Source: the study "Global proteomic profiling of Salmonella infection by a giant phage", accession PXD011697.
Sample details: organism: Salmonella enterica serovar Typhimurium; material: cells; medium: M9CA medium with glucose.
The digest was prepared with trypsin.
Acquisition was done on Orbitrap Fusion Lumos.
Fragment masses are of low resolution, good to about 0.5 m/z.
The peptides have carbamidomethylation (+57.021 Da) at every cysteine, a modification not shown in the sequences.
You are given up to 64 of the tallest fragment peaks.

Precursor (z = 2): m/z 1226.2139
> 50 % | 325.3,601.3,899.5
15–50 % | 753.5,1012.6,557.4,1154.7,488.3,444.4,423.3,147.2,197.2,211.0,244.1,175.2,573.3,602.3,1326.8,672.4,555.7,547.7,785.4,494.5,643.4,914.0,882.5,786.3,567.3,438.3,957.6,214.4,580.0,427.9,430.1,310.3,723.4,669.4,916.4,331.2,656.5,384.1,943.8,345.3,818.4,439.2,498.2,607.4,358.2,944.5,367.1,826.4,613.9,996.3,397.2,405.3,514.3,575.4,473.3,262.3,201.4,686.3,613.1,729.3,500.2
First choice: IPVQYLANLLTAGDTQPVLLALK
Estimated confidence: 99%
Molecular formula: C114H191N27O32
Calculated mass: 2450.4148 Da
Share of listed intensity explained: 38%
Backbone bonds with an ion: 15 of 22
Order not fixed by the main ion series: I1-P2, L6-A7, T11-A12, G13-Q16, A21-L22
Peak annotations: y_1 147.2; b_2 211.0; b_3 310.3; y_3 331.2; b_4 438.3; y_4 444.4; y_5 557.4; a_5 573.3; b_5 601.3; b_5 isotope 602.3; y_6 656.5; a_6 686.3; y_7 753.5; b_7 785.4; b_8-17 882.5; b_8 899.5; b_9 1012.6; y_11 1154.7; y_13 1326.8